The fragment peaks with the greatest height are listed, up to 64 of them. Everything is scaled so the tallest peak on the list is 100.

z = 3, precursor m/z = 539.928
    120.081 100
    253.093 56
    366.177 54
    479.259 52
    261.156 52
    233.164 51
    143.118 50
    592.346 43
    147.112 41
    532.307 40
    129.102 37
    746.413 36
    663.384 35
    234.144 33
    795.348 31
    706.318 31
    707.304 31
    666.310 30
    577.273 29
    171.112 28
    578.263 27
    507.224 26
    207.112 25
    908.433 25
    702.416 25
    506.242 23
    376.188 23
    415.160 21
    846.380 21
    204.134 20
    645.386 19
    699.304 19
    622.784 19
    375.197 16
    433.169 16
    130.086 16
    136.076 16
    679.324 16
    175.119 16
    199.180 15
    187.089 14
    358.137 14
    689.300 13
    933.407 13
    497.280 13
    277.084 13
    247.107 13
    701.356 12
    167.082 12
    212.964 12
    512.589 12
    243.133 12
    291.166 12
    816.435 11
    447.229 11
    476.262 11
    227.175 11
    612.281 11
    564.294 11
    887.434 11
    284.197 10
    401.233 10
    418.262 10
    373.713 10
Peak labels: 147.112 is y1, 204.134 is y2, 261.156 is y3, 376.188 is y4, 507.224 is y5, 578.263 is y6, 707.304 is y7, 253.093 is b2, 366.177 is b3, 479.259 is b4, 592.346 is b5, 663.384 is b6, 129.102 is y1-H2O, 130.086 is y1-NH3, 689.300 is y7-H2O, 746.413 is b7-H2O, 373.713 is b7-H2O²⁺, 447.229 is b8-H2O²⁺, 699.304 is b13-NH3²⁺
Candidate: DHLLLATM[Oxidation]EAMN[Deamidated]GGK
Probability correct: 95%
Mods: oxidation on M8 and deamidation on N12 | Molecular formula: C67H112N18O24S2 | Calculated mass: 1616.7538 Da | Matched intensity: 39% | Bond coverage: 12 of 14 | Protein match: Aldehyde dehydrogenase 1A1 (ALDH1A1, P48644) | Neutral mass: 1616.762 Da | Order not shown by the fragments: D1-H2, T7-M8

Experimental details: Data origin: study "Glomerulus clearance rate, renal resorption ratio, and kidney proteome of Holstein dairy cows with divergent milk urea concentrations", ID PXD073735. Sample from Bos taurus. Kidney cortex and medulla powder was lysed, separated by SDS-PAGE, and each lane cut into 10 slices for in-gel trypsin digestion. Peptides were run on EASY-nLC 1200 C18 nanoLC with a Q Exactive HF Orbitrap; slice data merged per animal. Sample details: strain: German Holstein; material: kidney cortex and medulla; medium: total mixed ration, 15% crude protein. The proteins had been digested by trypsin. What were the spectra measured on? Q Exactive HF.